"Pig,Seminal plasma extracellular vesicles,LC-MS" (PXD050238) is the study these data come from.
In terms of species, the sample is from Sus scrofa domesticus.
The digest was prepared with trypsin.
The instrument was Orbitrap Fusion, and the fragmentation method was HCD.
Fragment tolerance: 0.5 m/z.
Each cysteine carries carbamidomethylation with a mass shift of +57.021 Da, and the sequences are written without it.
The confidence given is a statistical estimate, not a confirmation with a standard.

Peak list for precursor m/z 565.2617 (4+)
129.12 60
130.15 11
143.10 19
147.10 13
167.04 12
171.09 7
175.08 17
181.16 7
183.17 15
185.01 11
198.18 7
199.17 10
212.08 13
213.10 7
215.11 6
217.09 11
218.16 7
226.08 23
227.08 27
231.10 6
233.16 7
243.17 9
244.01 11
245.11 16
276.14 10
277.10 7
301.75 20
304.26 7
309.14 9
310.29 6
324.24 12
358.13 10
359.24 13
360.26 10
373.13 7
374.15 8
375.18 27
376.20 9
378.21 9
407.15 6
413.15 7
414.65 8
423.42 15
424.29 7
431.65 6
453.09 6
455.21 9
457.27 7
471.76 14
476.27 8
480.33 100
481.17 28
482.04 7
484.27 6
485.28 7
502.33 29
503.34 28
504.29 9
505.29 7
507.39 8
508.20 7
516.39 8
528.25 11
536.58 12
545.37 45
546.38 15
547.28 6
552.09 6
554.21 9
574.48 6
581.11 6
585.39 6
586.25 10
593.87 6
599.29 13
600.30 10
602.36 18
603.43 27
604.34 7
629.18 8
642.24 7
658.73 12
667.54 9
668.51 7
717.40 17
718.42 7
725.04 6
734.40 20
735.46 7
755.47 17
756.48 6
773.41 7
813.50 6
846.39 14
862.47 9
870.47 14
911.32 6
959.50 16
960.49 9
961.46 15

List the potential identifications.
KFPEPPNNEDEDEDVKAER [0.99]

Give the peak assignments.
175.08	y(1)
304.26	y(2)
375.18	y(3)
503.34	y(4)
602.36	y(5)
301.75	y(5)^2
717.40	y(6)
359.24	y(6)^2
846.39	y(7)
961.46	y(8)
545.37	y(9)^2
603.43	y(10)^2
276.14	b(2)
373.13	b(3)
502.33	b(4)
599.29	b(5)
358.13	y(3)-NH3
484.27	b(4)-H2O
376.20	y(3) M+1
504.29	y(4) M+1
718.42	y(6) M+1

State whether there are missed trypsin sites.
2, after K1 and K16.